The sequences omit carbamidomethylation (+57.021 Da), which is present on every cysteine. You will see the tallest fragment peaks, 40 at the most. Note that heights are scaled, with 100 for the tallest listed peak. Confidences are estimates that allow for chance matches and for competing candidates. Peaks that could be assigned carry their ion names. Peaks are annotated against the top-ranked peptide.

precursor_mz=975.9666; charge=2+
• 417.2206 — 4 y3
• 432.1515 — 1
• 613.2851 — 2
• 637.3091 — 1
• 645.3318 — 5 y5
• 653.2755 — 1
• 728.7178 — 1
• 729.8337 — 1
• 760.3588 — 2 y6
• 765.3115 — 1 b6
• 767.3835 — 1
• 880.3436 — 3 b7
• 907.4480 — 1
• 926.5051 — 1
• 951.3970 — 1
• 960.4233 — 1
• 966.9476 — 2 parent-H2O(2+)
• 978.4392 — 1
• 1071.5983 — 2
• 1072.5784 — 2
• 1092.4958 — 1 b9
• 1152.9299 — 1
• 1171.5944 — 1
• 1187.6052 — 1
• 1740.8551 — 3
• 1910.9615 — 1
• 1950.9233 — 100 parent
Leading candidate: LQQELDDLVVDLDNQR, carrying a potassium ion in place of a proton (+37.956 Da) at an undetermined site
Probability: 40%
Observed mass: 1949.919 Da

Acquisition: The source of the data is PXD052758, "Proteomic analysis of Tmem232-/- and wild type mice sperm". The specimen is from Mus musculus. The sample: material: sperm from caudal epididymis; time: 8 weeks old; multiplexed genotypes: Tmem232 knockout and wild type. The sample was digested using trypsin. The instrument in this experiment was timsTOF Pro. Where isotope peaks gave a fragment's charge, it was converted to its singly charged m/z.